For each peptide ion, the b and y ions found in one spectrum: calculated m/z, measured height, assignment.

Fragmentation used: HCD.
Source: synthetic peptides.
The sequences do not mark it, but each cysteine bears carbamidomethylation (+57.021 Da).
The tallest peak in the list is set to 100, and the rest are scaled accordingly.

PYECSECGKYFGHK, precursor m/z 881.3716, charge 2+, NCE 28
{261.1234, 61} [b2]
{284.1717, 21} [y2]
{341.1932, 41} [y3]
{390.1660, 66} [b3]
{488.2616, 30} [y4]
{550.1966, 36} [b4]
{651.3250, 38} [y5]
{751.3136, 100} [y12²⁺]
{808.3188, 89} [b13²⁺]
{832.8452, 78} [y13²⁺]
{836.4413, 32} [y7]
{996.4720, 35} [y8]
{1111.4183, 33} [b9]
{1125.5146, 23} [y9]
{1212.5466, 60} [y10]
{1372.5773, 63} [y11]
{1501.6199, 26} [y12]

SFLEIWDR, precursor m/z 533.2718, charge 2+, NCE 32
{175.1190, 22} [y1]
{235.1077, 59} [b2]
{290.1459, 6} [y2]
{295.1583, 1} [y4²⁺]
{348.1918, 12} [b3]
{416.2216, 1} [y6²⁺]
{476.2252, 34} [y3]
{477.2344, 11} [b4]
{589.3093, 63} [y4]
{590.3184, 14} [b5]
{718.3519, 80} [y5]
{831.4359, 100} [y6]
{978.5043, 1} [y7]

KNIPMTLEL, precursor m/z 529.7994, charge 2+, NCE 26
{132.1019, 100} [y1]
{261.1445, 15} [y2]
{356.2292, 49} [b3]
{464.2520, 16} [b8²⁺]
{584.3225, 12} [b5]
{685.3702, 38} [b6]
{703.3695, 31} [y6]
{798.4542, 57} [b7]
{927.4968, 96} [b8]

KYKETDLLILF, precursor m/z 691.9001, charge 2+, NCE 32
{166.0863, 22} [y1]
{279.1703, 41} [y2]
{292.1656, 3} [b2]
{420.2605, 4} [b3]
{439.7346, 16} [b7²⁺]
{496.2766, 33} [b8²⁺]
{549.3031, 4} [b4]
{552.8186, 15} [b9²⁺]
{650.3508, 4} [b5]
{765.3777, 9} [b6]
{878.4618, 33} [b7]
{963.5397, 5} [y8]
{991.5459, 100} [b8]
{1091.6346, 2} [y9]
{1104.6299, 74} [b9]
{1217.7140, 5} [b10]

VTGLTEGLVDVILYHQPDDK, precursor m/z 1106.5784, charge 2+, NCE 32
{147.1128, 6} [y1]
{201.1234, 17} [b2]
{258.1448, 21} [b3]
{262.1397, 35} [y2]
{371.2289, 17} [b4]
{377.1667, 6} [y3]
{472.2766, 12} [b5]
{474.2195, 100} [y4]
{601.3192, 12} [b6]
{602.2780, 17} [y5]
{658.3406, 13} [b7]
{739.3369, 58} [y6]
{771.4247, 24} [b8]
{806.4225, 6} [y14²⁺]
{902.4003, 47} [y7]
{921.4677, 11} [y16²⁺]
{978.0096, 5} [y17²⁺]
{985.5201, 17} [b10]
{1006.5204, 7} [y18²⁺]
{1015.4843, 49} [y8]
{1057.0442, 4} [y19²⁺]
{1084.5885, 8} [b11]
{1128.5684, 37} [y9]
{1227.6368, 20} [y10]
{1342.6637, 64} [y11]
{1441.7322, 58} [y12]
{1554.8163, 13} [y13]
{1611.8376, 44} [y14]
{1738.9374, 11} [b16]
{1740.8802, 20} [y15]
{1841.9280, 21} [y16]

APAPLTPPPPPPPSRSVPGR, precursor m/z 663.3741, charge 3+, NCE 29
{169.0972, 8} [b2]
{175.1190, 1} [y1]
{240.1343, 6} [b3]
{337.1870, 2} [b4]
{450.2711, 4} [b5]
{525.2961, 2} [y10²⁺]
{551.3188, 12} [b6]
{573.8226, 4} [y11²⁺]
{622.3489, 24} [y12²⁺]
{670.8753, 28} [y13²⁺]
{719.4017, 100} [y14²⁺]
{745.4243, 1} [b8]
{769.9255, 16} [y15²⁺]
{826.4676, 5} [y16²⁺]
{874.9940, 12} [y17²⁺]
{910.5125, 8} [y18²⁺]
{1243.6906, 2} [y12]

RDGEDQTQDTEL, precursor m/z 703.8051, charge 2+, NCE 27
{132.1019, 13} [y1]
{261.1445, 21} [y2]
{272.1353, 4} [b2]
{329.1568, 2} [b3]
{351.1461, 2} [b6²⁺]
{362.1922, 16} [y3]
{401.6699, 13} [b7²⁺]
{458.1994, 17} [b4]
{465.6992, 10} [b8²⁺]
{477.2191, 11} [y4]
{523.2127, 32} [b9²⁺]
{573.2263, 34} [b5]
{573.7365, 90} [b10²⁺]
{605.2777, 9} [y5]
{638.2578, 27} [b11²⁺]
{701.2849, 75} [b6]
{706.3254, 7} [y6]
{802.3326, 64} [b7]
{930.3912, 100} [b8]
{1045.4181, 90} [b9]
{1146.4658, 80} [b10]
{1275.5084, 40} [b11]